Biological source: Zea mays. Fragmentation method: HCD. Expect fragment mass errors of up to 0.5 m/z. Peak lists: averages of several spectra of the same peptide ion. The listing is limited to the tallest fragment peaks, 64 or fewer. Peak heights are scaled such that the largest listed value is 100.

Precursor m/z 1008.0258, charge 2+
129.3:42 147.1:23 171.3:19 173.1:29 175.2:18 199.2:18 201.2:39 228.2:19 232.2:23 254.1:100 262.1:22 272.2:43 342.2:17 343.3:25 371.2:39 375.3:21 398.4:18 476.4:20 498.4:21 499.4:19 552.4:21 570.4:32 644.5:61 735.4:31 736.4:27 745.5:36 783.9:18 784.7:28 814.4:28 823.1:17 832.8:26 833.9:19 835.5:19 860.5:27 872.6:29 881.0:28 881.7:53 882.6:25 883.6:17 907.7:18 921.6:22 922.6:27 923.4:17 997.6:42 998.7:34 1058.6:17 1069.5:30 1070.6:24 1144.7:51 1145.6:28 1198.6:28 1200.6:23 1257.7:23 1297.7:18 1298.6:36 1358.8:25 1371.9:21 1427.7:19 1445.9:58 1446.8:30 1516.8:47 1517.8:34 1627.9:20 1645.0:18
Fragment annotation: 147.1 y1+, 262.1 y2+, 375.3 y3+, 476.4 y4+, 644.5 y6+, 745.5 y7+, 860.5 y8+, 997.6 y9+, 1144.7 y10+, 1257.7 y11+, 1358.8 y12+, 1445.9 y13+, 1516.8 y14+, 1645.0 y15+, 823.1 y15++, 872.6 y16++, 173.1 b2+, 272.2 b3+, 371.2 b4+, 499.4 b5+, 570.4 b6+, 1371.9 b13+, 1427.7 y13-H2O+, 1627.9 y15-NH3+, 254.1 b3-H2O+, 552.4 b6-H2O+, 343.3 a4+, 998.7 y9+ isotope, 1145.6 y10+ isotope, 1446.8 y13+ isotope, 1517.8 y14+ isotope
Candidates, best first: {"ATVVQASTIFHDTPATLDK": 0.99}
Mods: none
Calculated mass: 2014.0371 Da
Matched intensity: 56%
Bonds covered: 16 of 18
Order taken from the database: A1-T2, P14-A15